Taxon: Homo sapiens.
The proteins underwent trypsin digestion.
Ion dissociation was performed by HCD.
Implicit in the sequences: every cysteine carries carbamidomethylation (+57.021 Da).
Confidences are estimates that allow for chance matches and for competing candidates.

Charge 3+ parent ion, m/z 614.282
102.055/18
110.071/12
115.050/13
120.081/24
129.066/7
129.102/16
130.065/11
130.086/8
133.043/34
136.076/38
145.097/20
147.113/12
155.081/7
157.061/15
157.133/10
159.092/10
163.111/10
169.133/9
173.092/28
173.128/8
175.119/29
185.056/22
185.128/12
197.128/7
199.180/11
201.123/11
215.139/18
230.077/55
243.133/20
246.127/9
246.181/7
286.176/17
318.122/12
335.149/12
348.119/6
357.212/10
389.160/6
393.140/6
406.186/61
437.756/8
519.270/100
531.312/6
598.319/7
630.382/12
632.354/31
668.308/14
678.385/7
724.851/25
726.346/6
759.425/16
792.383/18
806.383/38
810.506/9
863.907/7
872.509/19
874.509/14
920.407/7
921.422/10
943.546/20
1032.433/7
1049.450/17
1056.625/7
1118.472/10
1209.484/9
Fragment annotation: 175.119 is y1+, 335.149 is y2+, 406.186 is y3+, 519.270 is y4+, 632.354 is y5+, 792.383 is y6+, 921.422 is y7+, 668.308 is y10++, 724.851 is y11++, 806.383 is y12++, 230.077 is b2+, 393.140 is b3+, 920.407 is b7+, 1049.450 is b8+, 1209.484 is b9+, 318.122 is y2-NH3+, 389.160 is y3-NH3+, 1032.433 is b8-NH3+, 157.133 is internal LA-CO, 185.128 is internal LA, 102.055 is imm. E, 133.043 is imm. C(cam), 136.076 is imm. Y
Peptide call: NN(deam)YLREEECILACR - 75%; else N(deam)NYLREEECILACR - 25%
Observed mass: 1839.824 Da